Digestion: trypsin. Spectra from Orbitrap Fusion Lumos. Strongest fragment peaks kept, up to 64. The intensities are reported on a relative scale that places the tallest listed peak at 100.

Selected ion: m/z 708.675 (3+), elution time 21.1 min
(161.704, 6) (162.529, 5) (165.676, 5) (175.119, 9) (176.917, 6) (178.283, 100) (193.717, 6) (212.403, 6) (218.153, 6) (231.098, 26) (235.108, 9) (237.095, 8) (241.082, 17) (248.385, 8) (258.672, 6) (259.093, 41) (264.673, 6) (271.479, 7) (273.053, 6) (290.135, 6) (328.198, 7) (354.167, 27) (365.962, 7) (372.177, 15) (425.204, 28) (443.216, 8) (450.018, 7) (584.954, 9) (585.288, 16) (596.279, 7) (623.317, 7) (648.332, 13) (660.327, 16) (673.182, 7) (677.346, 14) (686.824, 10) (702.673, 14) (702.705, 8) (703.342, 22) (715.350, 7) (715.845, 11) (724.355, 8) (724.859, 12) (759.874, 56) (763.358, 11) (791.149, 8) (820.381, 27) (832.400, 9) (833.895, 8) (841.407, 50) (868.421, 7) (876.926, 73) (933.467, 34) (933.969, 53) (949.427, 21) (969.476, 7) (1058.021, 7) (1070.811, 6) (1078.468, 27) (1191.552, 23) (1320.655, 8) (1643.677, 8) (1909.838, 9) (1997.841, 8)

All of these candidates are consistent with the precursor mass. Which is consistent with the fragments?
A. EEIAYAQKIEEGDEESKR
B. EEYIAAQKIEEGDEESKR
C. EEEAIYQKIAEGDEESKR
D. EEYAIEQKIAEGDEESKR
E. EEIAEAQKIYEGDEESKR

Option: A; peptide: EEIAYAQKIEEGDEESKR. Matched b and y ions stand at 17 for A, 13 for B, 7 for C, 8 for D and 12 for E.

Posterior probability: 0.99
Fragment annotation: 175.119 -> y1, 648.332 -> y5, 763.358 -> y6, 820.381 -> y7, 949.427 -> y8, 1078.468 -> y9, 1191.552 -> y10, 596.279 -> y10++, 660.327 -> y11++, 724.355 -> y12++, 759.874 -> y13++, 841.407 -> y14++, 876.926 -> y15++, 584.954 -> y15+++, 259.093 -> b2, 372.177 -> b3, 443.216 -> b4, 933.467 -> b8, 715.350 -> y12-H2O++, 715.845 -> y12-NH3++, 832.400 -> y14-H2O++, 241.082 -> b2-H2O, 354.167 -> b3-H2O, 425.204 -> b4-H2O, 231.098 -> a2, 702.673 -> precursor-H2O+++, 235.108 -> int. AY, 328.198 -> int. AQK, 585.288 -> y15+++ isotope, 724.859 -> y12++ isotope